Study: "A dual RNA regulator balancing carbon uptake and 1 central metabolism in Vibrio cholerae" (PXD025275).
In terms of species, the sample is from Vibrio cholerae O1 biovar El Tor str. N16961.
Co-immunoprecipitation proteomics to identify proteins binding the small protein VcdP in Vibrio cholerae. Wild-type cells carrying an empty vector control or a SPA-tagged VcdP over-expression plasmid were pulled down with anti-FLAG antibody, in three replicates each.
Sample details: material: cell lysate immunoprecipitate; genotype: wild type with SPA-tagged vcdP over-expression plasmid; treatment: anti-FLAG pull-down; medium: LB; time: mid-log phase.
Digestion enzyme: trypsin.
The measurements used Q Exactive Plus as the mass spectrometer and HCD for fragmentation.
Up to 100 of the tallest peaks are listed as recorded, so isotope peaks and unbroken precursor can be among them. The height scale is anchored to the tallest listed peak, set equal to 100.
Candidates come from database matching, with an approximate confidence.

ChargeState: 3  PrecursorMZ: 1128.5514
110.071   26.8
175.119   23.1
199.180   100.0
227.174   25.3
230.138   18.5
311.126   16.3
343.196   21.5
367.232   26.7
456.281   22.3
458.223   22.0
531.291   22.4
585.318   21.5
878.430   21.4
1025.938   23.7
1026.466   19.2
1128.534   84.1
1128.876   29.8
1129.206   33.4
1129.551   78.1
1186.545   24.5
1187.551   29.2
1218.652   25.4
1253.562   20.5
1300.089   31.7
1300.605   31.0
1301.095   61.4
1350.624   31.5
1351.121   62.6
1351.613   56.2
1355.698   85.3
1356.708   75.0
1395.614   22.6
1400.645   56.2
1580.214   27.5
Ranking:
* IISAAEVTGAVAIHPGYGFLSENADFAEQVER, carrying a sodium ion in place of a proton (+21.982 Da) at an undetermined site: 40%
* anything else: 60%
Peak labels: 110.07 = immonium H; 175.12 = y1; 199.18 = a2; 227.17 = b2; 343.20 = ISAA internal; 367.23 = b4-H2O; 456.28 = b5; 531.29 = y4; 585.32 = b6; 878.43 = y7; 1025.94 = y18++; 1186.55 = y21++; 1300.09 = y24++; 1350.62 = y25++; 1351.12 = y25++ 13C; 1351.61 = y25++ 13C2